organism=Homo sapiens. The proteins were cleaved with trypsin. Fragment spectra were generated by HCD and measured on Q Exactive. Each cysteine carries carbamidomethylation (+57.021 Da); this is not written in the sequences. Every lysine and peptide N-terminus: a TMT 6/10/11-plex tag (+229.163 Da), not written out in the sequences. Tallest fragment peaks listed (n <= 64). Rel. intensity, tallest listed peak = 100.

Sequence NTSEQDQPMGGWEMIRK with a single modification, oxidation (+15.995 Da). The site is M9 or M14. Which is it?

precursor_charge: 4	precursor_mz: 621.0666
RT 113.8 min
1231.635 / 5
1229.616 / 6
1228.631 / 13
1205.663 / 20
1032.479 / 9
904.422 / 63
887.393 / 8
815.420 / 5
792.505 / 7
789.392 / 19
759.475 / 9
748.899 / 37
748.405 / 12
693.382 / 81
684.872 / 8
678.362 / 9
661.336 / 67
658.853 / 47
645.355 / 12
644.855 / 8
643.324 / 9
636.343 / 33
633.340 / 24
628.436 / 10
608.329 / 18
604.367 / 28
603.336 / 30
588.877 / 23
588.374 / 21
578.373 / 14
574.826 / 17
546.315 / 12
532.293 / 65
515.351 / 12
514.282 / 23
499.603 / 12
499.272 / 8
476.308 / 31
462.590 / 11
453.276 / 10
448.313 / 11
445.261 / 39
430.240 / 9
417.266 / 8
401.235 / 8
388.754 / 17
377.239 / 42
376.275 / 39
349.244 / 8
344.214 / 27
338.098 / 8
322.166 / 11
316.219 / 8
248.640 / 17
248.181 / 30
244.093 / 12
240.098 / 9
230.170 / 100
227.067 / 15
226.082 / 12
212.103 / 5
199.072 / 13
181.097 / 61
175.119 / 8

The site is M9: NTSEQDQPM[Oxidation]GGWEMIRK. A modification at M9 accounts for y4++ at 388.754, y8++ at 603.336 and y8 at 1205.663, whereas one at M14 does not.

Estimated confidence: 0.90
Annotation: {"y1": 376.275, "y4++": 388.754, "y5++": 453.276, "y6++": 546.315, "y7++": 574.826, "y8": 1205.663, "y8++": 603.336, "b1": 344.214, "b2": 445.261, "b3": 532.293, "b4": 661.336, "b5": 789.392, "b6": 904.422, "b7": 1032.479, "y2-NH3": 515.351, "y3-NH3": 628.436, "y4-NH3": 759.475, "b3-H2O": 514.282, "b4-H2O": 643.324, "b6-NH3": 887.393, "a1": 316.219, "a2": 417.266, "a4": 633.340, "internal-MIR": 401.235, "cleaved tag": 230.170}